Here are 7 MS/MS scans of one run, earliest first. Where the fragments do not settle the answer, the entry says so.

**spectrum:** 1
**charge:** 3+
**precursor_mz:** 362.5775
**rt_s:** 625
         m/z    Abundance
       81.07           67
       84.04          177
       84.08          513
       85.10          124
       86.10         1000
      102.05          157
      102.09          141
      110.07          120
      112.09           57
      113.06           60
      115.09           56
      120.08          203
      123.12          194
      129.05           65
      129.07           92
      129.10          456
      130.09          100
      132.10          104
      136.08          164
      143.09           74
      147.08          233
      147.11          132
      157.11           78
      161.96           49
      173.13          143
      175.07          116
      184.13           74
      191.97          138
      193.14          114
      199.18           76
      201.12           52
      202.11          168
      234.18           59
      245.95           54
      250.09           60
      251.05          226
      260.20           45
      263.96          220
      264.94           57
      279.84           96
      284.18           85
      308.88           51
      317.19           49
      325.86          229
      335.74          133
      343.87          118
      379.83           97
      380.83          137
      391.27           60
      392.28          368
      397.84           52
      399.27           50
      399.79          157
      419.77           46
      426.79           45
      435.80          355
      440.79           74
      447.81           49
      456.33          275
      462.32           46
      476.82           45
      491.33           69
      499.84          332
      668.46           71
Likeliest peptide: SSLLLRIRK (0.80)
Annotation: {"immonium K-NH3": 84.08, "immonium L/I": 86.10, "immonium R-NH3": 112.09, "y(1)-H2O": 129.10, "y(1)-NH3": 130.09, "a(2)": 147.08, "y(1)": 147.11, "b(2)": 175.07, "y(6)-NH3^2": 391.27, "y(3)-NH3": 399.27, "y(6)^2": 399.79, "y(7)-NH3^2": 447.81, "y(7)^2": 456.33, "y(8)-NH3^2": 491.33, "y(8)^2": 499.84, "y(5)-NH3": 668.46}

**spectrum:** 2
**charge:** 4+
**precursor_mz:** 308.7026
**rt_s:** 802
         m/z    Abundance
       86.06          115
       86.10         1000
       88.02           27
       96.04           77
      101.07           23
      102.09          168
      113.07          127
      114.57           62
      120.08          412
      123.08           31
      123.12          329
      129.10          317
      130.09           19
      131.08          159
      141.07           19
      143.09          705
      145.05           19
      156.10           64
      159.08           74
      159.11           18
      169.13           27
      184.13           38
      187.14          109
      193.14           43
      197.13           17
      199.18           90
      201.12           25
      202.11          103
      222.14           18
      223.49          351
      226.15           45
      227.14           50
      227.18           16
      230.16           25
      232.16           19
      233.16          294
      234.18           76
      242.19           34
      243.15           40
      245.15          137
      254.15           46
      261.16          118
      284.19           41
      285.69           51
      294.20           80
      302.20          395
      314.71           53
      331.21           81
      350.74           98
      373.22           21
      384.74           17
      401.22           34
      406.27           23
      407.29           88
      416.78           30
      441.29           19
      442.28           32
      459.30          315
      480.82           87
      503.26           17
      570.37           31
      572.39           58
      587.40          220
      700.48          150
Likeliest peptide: unassigned

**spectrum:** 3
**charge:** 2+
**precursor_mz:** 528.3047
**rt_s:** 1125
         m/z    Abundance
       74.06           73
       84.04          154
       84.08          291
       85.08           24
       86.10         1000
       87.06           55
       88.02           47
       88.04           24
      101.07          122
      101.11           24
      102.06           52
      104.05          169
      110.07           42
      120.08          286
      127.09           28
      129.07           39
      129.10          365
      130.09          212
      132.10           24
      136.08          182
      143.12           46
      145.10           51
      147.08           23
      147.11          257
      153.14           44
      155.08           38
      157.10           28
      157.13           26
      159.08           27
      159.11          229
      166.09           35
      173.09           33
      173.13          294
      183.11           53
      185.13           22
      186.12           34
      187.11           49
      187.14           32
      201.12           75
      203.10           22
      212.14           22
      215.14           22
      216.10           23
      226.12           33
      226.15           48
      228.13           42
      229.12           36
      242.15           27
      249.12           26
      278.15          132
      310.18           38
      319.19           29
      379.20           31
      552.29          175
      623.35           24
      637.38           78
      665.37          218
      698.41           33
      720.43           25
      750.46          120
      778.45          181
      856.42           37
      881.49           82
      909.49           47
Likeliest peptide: (-17.03)-QVARNLIMK (0.70)
Annotation: {"a(1)": 84.04, "immonium K-NH3": 84.08, "immonium L/I": 86.10, "immonium N": 87.06, "immonium Q": 101.07, "immonium K": 101.11, "immonium M": 104.05, "y(1)-H2O": 129.10, "y(1)-NH3": 130.09, "y(1)": 147.11, "a(2)": 183.11, "int NL": 228.13, "y(2)": 278.15, "b(5)": 552.29, "a(6)": 637.38, "b(6)": 665.37, "a(7)": 750.46, "b(7)": 778.45, "a(8)": 881.49, "b(8)": 909.49}

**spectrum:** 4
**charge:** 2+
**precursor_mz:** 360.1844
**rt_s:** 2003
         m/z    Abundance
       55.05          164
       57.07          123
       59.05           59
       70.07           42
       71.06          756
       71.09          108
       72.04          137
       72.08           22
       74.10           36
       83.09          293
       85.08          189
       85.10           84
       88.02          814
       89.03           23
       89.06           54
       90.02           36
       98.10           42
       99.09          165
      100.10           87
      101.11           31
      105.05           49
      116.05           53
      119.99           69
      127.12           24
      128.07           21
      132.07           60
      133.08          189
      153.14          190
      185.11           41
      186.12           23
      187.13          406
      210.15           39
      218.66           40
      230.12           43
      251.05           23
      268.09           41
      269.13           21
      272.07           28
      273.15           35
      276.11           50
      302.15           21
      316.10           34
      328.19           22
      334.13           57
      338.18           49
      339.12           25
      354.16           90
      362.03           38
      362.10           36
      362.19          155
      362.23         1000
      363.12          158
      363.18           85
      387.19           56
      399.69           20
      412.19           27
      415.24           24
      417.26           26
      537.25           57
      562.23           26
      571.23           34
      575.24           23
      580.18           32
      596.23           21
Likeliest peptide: none found

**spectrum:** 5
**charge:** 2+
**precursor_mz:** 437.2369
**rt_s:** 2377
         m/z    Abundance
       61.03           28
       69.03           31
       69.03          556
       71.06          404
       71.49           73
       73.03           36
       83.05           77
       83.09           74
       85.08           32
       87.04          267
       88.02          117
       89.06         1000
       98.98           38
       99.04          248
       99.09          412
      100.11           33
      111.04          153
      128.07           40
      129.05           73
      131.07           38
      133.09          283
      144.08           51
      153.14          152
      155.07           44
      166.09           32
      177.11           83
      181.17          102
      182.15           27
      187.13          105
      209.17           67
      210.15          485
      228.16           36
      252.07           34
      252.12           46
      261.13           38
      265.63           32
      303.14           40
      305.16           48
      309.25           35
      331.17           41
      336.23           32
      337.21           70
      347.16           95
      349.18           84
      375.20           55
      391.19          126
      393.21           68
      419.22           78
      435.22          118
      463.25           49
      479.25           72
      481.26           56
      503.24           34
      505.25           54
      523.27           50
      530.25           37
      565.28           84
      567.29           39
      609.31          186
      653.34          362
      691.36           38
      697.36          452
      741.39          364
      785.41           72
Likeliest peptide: none found

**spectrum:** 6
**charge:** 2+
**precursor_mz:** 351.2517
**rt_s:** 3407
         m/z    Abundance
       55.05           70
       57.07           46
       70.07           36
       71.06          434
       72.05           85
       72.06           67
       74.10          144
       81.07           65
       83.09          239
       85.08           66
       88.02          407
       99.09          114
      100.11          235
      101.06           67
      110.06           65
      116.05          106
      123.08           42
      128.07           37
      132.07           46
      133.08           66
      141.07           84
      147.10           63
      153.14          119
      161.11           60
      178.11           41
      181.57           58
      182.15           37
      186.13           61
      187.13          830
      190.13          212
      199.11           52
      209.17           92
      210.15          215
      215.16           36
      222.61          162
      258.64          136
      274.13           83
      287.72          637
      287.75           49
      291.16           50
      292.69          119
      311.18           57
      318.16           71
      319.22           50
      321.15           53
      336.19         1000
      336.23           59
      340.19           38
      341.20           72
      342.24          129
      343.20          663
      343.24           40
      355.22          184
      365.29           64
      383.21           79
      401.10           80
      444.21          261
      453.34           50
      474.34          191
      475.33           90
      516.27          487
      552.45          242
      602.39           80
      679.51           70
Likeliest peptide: no confident match

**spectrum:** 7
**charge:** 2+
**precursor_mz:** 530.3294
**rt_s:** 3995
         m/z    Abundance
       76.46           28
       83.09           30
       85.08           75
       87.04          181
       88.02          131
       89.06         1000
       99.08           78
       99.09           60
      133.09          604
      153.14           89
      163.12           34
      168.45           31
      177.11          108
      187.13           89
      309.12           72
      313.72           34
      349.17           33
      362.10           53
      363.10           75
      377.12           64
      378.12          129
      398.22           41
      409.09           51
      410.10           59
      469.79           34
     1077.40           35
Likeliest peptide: unassigned

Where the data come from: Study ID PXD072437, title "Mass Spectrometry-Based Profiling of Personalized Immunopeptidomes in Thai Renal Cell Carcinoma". The sample was sourced from Homo sapiens. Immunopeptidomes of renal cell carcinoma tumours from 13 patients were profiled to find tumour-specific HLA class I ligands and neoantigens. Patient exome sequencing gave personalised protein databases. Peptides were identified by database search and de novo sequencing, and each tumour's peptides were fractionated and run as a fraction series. Tissue pulverised and lysed; HLA class I complexes immunopurified with W6/32 antibody on Protein G; peptides eluted in 10% acetic acid; offline RP-HPLC into 11 pooled fractions; nano LC-MS/MS on Q Exactive, label-free. The spectra come from peptides that were not subjected to protease digestion. Recorded on Q Exactive HF.